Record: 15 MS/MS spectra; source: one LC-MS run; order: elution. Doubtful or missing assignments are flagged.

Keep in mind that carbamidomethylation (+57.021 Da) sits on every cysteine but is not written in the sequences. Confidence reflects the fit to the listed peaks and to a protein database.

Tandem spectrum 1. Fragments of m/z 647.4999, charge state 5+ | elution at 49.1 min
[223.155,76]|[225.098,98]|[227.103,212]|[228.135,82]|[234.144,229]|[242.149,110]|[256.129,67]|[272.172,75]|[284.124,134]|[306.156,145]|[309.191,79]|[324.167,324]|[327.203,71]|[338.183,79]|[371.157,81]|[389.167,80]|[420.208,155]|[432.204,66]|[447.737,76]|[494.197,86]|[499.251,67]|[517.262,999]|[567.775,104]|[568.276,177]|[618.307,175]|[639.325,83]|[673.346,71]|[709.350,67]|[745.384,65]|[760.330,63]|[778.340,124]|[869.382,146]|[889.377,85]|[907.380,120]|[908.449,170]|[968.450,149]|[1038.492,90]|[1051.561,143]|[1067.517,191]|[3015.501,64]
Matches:
1) VSHITFAHEVGHNFGSPHDSGIECTPGESK: low, 60%
Peak labels:
y2: 234.144
y4: 420.208
y5: 517.262
y6: 618.307
y7: 778.340
y8: 907.380
b3: 324.167
y5-H2O: 499.251
y7-H2O: 760.330
y8-H2O: 889.377
b3-H2O: 306.156
int. SH: 225.098
int. TPG: 256.129
int. PGE: 284.124
int. SHI: 338.183
int. PGES: 371.157
int. PHDSG: 494.197

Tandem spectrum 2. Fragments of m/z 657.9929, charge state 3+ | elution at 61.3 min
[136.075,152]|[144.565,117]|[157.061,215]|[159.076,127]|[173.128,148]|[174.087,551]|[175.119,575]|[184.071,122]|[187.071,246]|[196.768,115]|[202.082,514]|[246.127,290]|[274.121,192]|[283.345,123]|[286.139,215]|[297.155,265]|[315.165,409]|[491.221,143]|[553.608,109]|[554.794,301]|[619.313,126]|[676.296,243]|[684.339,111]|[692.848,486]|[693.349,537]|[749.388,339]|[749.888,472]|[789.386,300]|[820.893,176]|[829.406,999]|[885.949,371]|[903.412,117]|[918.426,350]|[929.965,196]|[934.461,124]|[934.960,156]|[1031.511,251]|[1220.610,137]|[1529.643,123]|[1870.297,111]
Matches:
1) NSICIFEHNMGQPLRR: fairly high, 90%
Peak labels:
y1: 175.119
y9++: 554.794
y10++: 619.313
y11++: 692.848
y12++: 749.388
y13++: 829.406
y14++: 885.949
b2: 202.082
b3: 315.165
y11-NH3++: 684.339
y13-NH3++: 820.893
b2-H2O: 184.071
b3-H2O: 297.155
a2: 174.087
int. IC-CO: 246.127
int. IC: 274.121
y11++ 13C: 693.349
y12++ 13C: 749.888

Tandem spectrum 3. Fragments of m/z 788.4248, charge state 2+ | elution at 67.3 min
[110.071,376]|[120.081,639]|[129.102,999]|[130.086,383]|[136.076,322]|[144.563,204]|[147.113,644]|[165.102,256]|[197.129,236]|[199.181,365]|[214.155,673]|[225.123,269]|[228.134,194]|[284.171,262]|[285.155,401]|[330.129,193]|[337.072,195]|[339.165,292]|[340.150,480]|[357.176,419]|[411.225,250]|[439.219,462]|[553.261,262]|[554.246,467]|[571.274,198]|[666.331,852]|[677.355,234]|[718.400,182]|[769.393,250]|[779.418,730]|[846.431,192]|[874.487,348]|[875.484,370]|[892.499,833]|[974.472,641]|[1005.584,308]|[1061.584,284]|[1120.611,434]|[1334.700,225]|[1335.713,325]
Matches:
1) QLDVDILISGHTHK: high, 99%
Peak labels:
y1: 147.113
y2: 284.171
y6: 666.331
y7: 779.418
y8: 892.499
y9: 1005.584
y10: 1120.611
y12: 1334.700
b3: 357.176
b5: 571.274
y1-H2O: 129.102
y1-NH3: 130.086
y8-H2O: 874.487
b2-NH3: 225.123
b3-H2O: 339.165
b3-NH3: 340.150
b4-NH3: 439.219
b5-H2O: 553.261
b5-NH3: 554.246
a2: 214.155
int. DVD: 330.129
Imm-H: 110.071
y8-H2O 13C: 875.484
y12 13C: 1335.713

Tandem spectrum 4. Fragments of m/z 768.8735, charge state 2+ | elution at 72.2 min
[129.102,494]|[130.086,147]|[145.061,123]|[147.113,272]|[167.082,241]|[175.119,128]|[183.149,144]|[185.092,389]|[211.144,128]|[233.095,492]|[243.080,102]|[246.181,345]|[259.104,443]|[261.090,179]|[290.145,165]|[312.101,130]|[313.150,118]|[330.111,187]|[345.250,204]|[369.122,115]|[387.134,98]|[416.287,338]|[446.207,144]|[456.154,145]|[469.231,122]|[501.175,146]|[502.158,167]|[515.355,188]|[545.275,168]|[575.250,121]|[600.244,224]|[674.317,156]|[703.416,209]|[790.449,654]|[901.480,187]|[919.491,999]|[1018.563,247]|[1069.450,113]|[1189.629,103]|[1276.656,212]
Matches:
1) EMSGNVESGMVAVVK: high, 99%
Peak labels:
y1: 147.113
y2: 246.181
y3: 345.250
y4: 416.287
y5: 515.355
y7: 703.416
y8: 790.449
y9: 919.491
y10: 1018.563
y12: 1189.629
y13: 1276.656
b2: 261.090
y1-H2O: 129.102
y1-NH3: 130.086
y9-H2O: 901.480
b2-H2O: 243.080
b3-H2O: 330.111
b4-H2O: 387.134
b5-H2O: 501.175
b5-NH3: 502.158
b6-H2O: 600.244
a2: 233.095
int. SG: 145.061
int. SGN: 259.104

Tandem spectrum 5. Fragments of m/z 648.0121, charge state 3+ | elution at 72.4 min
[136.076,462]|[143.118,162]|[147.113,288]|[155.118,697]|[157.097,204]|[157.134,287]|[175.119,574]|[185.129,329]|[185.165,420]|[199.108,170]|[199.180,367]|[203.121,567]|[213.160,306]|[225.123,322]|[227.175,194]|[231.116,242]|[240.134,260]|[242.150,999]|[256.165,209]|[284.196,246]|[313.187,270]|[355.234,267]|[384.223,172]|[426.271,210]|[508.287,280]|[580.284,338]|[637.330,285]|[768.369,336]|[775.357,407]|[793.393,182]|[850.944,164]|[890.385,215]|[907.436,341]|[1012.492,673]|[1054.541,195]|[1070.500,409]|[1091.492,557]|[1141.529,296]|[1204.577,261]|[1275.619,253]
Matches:
1) LQLALQALGSEEENNKGK: fairly high, 90%
Peak labels:
y1: 147.113
y10: 1091.492
y11: 1204.577
y12: 1275.619
y16++: 850.944
b2: 242.150
b3: 355.234
b4: 426.271
b2-NH3: 225.123
int. QLA: 313.187
int. ALQA: 384.223
Likely also present: LLYNNVSNFGR, charge 2, m/z 648.84; its peaks: y1 175.119, b2 227.175, y5 580.284, y7 793.393, y8 907.436, y9 1070.500

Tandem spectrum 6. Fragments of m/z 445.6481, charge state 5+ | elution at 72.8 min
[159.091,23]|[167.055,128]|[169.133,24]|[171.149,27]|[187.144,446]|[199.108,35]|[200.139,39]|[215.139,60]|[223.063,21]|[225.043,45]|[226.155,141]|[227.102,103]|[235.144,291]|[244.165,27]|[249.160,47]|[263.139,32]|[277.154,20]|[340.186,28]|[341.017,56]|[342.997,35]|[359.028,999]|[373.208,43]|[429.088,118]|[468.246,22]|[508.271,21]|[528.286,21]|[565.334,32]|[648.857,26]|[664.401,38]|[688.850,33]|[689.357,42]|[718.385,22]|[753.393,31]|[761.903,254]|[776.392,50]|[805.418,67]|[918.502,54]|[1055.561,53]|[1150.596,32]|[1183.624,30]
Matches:
1) TLYVPKPEIQHLFREPEK: fairly high, 90%
Peak labels:
y3: 373.208
y6: 805.418
y7: 918.502
y8: 1055.561
y8++: 528.286
y9: 1183.624
y10++: 648.857
y12++: 761.903
y12+++: 508.271
b2: 215.139
y12-NH3++: 753.393
a2: 187.144
int. PEI: 340.186
int. PEIQ: 468.246
int. PKPEI: 565.334
int. PEIQHL: 718.385

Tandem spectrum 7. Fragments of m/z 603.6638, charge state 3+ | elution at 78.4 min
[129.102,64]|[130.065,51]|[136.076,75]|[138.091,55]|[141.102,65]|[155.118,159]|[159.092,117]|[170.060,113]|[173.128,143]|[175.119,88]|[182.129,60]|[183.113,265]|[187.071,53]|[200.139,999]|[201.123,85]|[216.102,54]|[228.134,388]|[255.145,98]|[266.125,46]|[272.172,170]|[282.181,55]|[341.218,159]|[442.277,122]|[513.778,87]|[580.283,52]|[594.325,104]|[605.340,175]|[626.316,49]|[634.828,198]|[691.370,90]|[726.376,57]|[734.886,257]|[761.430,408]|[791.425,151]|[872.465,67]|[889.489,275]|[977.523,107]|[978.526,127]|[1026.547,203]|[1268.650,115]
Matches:
1) NLISIGGQHQGVYGLPR: high, 99%
Peak labels:
y1: 175.119
y2: 272.172
y4: 442.277
y5: 605.340
y7: 761.430
y8: 889.489
y9: 1026.547
y9++: 513.778
y12: 1268.650
y12++: 634.828
y13++: 691.370
y14++: 734.886
y15++: 791.425
b2: 228.134
b3: 341.218
y2-NH3: 255.145
y8-NH3: 872.465
y12-NH3++: 626.316
y14-NH3++: 726.376
a2: 200.139
int. IS-CO: 173.128
int. IS-H2O: 183.113
int. IS: 201.123
int. QH: 266.125
Imm-Y: 136.076

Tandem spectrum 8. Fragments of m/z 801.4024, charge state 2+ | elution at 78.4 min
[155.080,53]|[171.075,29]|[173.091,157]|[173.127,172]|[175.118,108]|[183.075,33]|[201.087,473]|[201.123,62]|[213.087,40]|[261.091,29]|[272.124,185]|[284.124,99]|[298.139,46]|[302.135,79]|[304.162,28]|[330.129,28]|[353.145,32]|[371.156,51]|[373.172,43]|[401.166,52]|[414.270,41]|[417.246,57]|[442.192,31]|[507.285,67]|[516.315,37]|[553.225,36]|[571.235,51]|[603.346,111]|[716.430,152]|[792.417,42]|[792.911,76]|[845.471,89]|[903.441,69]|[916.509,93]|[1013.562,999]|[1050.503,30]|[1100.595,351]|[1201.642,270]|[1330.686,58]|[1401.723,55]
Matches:
1) AEAETSPAELSVLER: high, 99%
Peak labels:
y1: 175.118
y2: 304.162
y3: 417.246
y4: 516.315
y5: 603.346
y6: 716.430
y7: 845.471
y8: 916.509
y9: 1013.562
y9++: 507.285
y10: 1100.595
y11: 1201.642
y12: 1330.686
y13: 1401.723
b2: 201.087
b3: 272.124
b4: 401.166
b2-H2O: 183.075
b6-H2O: 571.235
a2: 173.091
a4: 373.172
int. LS-CO: 173.127
int. LS: 201.123
int. AET-H2O: 284.124
int. PAE: 298.139
int. AET: 302.135
int. EAE: 330.129

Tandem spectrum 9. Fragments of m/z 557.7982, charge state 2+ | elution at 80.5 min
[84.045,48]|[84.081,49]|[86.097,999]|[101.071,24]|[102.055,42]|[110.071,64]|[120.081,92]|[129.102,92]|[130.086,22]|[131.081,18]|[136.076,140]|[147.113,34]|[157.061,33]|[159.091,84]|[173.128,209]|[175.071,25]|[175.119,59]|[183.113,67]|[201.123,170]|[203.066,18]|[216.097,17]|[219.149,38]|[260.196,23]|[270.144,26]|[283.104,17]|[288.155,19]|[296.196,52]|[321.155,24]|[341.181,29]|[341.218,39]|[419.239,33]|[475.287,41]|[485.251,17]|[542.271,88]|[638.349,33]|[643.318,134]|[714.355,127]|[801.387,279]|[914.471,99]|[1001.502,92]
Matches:
1) ISLSATGFYR: high, 99%
Peak labels:
y1: 175.119
y3: 485.251
y4: 542.271
y5: 643.318
y6: 714.355
y7: 801.387
y8: 914.471
y9: 1001.502
b2: 201.123
y2-NH3: 321.155
b2-H2O: 183.113
b3-H2O: 296.196
a2: 173.128
int. SLS-H2O: 270.144
int. SLS: 288.155
Imm-L/I: 86.097
Imm-F: 120.081
Imm-Y: 136.076

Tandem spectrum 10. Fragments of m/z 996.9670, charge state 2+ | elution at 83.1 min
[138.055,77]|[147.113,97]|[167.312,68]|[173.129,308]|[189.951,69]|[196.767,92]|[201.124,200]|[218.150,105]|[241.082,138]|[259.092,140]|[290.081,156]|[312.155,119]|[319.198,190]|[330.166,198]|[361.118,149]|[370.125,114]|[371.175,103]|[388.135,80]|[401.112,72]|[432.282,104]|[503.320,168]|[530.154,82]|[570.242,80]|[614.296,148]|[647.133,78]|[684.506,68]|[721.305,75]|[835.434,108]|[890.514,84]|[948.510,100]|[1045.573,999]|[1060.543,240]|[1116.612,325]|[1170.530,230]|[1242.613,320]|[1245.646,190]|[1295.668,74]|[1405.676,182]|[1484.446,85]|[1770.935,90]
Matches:
1) SLEEECEAPLCTAALTAK: high, 99%
Peak labels:
y1: 147.113
y2: 218.150
y3: 319.198
y4: 432.282
y5: 503.320
y8: 835.434
y9: 948.510
y10: 1045.573
y11: 1116.612
y12: 1245.646
y13: 1405.676
b2: 201.124
b3: 330.166
b3-H2O: 312.155
b5-H2O: 570.242
a2: 173.129
int. EE-H2O: 241.082
int. EE: 259.092
int. EC: 290.081
int. CEA: 361.118
int. EEE-H2O: 370.125
int. PLC: 371.175
int. EEE: 388.135
int. PLCTAA: 614.296

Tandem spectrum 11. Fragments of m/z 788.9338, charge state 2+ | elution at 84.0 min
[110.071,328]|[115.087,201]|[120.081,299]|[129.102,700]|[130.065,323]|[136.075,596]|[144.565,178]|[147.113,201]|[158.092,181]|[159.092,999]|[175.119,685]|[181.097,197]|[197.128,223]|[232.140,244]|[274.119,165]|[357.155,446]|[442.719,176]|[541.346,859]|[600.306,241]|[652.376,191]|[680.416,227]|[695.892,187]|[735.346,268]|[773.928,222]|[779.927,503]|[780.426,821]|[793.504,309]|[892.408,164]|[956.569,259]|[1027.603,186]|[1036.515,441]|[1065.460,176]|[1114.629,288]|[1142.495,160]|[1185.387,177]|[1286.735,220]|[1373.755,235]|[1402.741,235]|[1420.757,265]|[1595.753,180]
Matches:
1) WSTASAYLRPVLGR: fairly high, 90%
Peak labels:
y1: 175.119
y2: 232.140
y5: 541.346
y12++: 652.376
y13++: 695.892
b2: 274.119
b9: 1036.515
b13: 1402.741
y1-NH3: 158.092
y6-NH3: 680.416
y7-NH3: 793.504
y8-NH3: 956.569
y9-NH3: 1027.603
y10-NH3: 1114.629
y13-NH3: 1373.755
b3-H2O: 357.155
precursor-H2O++: 779.927
precursor-NH3++: 780.426
int. PV: 197.128
Imm-Y: 136.075
Imm-W: 159.092

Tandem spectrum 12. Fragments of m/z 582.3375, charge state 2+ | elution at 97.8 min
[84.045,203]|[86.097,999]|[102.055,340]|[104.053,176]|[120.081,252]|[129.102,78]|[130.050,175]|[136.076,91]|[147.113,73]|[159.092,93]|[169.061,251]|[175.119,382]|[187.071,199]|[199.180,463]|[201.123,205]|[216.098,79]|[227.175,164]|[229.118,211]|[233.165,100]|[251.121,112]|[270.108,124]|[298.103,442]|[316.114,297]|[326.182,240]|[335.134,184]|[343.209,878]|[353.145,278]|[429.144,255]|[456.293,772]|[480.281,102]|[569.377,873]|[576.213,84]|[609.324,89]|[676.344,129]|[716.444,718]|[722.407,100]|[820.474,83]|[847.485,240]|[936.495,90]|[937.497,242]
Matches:
1) LLSQIEGYLK: high, 99%
Peak labels:
y1: 147.113
y4: 480.281
y5: 609.324
y6: 722.407
y8: 937.497
b2: 227.175
y1-H2O: 129.102
a2: 199.180
Imm-E-H2O: 84.045
Imm-L/I: 86.097
Imm-E: 102.055
Imm-Y: 136.076
Likely also present: EGEMFLLPAR, charge 2, m/z 581.80; its peaks: y1 175.119, b2 187.071, b3 316.114, y3 343.209, y4 456.293, y5 569.377, y6 716.444, y7 847.485

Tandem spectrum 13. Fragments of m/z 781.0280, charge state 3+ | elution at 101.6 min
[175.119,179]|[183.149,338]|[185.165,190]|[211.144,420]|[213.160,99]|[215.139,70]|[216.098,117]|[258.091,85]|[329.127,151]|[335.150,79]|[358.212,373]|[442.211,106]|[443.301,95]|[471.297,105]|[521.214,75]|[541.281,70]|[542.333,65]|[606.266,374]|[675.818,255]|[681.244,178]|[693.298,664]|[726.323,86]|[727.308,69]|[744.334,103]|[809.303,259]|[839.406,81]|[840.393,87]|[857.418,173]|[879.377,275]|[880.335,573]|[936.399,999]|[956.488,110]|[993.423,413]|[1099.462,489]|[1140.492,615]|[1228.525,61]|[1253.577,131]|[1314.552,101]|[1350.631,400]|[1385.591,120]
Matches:
1) LTNSPCALVASQYGWSGNMER: high, 99%
Peak labels:
y1: 175.119
y5: 606.266
y6: 693.298
y7: 879.377
y8: 936.399
y9: 1099.462
y11: 1314.552
y12: 1385.591
b2: 215.139
b7: 744.334
b8: 857.418
b9: 956.488
b7-H2O: 726.323
b7-NH3: 727.308
b8-H2O: 839.406
b8-NH3: 840.393
int. LV-CO: 185.165
int. LV: 213.160
int. TN: 216.098
int. PC: 258.091
int. PCA: 329.127
int. PCAL: 442.211
int. PCALV: 541.281

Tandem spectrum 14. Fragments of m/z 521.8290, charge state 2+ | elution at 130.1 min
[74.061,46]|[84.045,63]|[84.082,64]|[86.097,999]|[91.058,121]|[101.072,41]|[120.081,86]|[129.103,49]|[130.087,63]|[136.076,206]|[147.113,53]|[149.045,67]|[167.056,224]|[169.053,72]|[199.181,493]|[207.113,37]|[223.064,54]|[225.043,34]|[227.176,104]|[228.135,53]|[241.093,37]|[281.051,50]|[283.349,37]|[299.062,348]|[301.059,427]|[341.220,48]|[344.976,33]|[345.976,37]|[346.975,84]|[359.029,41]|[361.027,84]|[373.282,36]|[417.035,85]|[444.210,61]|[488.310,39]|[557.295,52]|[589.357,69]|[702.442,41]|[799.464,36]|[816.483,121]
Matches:
1) LINLTDLLK: low, 50%
2) LINLTDILK: low, 50%
The sequence fits with Ile and with Leu.
Peak labels under the best match:
y1: 147.113
y3: 373.282
y4: 488.310
y5: 589.357
y6: 702.442
y7: 816.483
b2: 227.176
b3: 341.220
y1-H2O: 129.103
y1-NH3: 130.087
y7-NH3: 799.464
a2: 199.181
int. IN: 228.135
int. NLTD: 444.210
Imm-T: 74.061
Imm-K-NH3: 84.082
Imm-L/I: 86.097

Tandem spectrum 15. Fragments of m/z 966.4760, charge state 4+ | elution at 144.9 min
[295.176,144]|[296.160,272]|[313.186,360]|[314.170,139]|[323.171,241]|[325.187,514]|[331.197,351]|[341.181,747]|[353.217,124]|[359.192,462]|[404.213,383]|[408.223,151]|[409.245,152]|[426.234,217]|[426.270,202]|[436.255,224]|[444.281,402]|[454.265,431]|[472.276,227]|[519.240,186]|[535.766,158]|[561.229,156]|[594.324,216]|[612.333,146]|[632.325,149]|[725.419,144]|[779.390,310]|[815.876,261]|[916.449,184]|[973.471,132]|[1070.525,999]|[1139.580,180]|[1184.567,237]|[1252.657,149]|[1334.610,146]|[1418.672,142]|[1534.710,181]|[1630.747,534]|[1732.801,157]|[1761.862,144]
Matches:
1) GTSLLPNLTSVLFDKTEWETPDSFNPGHFLDAEGK: fairly high, 90%
Peak labels:
y4: 404.213
y5: 519.240
y6: 632.325
y7: 779.390
y8: 916.449
y9: 973.471
y10: 1070.525
y10++: 535.766
y11: 1184.567
y13: 1418.672
y15: 1630.747
y15++: 815.876
b4: 359.192
b5: 472.276
b4-H2O: 341.181
b5-H2O: 454.265
a4: 331.197
a5: 444.281
int. LPN: 325.187
int. PNLT: 426.234
int. PDSFN: 561.229
int. PNLTSV: 612.333

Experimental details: The sample under study is from Dicentrarchus labrax. Recorded for this sample: material: liver; time: 85 days of feeding. The protease used was trypsin. Source instrument: Q Exactive.